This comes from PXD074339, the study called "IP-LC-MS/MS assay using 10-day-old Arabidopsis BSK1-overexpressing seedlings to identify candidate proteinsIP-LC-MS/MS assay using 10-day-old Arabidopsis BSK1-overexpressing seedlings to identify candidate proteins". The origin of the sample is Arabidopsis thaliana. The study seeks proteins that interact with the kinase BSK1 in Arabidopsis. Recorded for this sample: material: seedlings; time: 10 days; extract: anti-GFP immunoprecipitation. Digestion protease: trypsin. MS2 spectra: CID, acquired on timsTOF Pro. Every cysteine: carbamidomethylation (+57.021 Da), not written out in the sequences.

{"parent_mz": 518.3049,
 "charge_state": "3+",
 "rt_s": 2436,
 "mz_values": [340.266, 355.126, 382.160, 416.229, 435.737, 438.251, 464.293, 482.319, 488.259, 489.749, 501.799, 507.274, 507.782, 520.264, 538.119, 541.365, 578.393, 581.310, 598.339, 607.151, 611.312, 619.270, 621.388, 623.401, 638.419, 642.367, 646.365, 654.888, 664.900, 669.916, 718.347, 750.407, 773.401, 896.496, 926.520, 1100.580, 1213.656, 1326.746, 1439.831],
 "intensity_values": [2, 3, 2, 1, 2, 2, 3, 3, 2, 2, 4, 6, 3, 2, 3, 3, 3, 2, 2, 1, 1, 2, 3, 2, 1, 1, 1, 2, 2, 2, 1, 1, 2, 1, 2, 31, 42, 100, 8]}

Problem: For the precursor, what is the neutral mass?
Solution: Neutral mass: 1551.893 Da; formula: (m/z − 1.00728) × 3.

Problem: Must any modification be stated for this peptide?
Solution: No modifications to list.

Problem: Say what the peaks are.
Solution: [(340.266, "b3+"), (507.274, "y8++"), (541.365, "y4+"), (621.388, "y5-NH3+"), (638.419, "y5+"), (1100.580, "y9+"), (1213.656, "y10+"), (1326.746, "y11+"), (1439.831, "y12+")]

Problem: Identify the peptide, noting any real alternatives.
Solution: LILISTNCPPLRR
Probability: 99%
Could also be: none in contention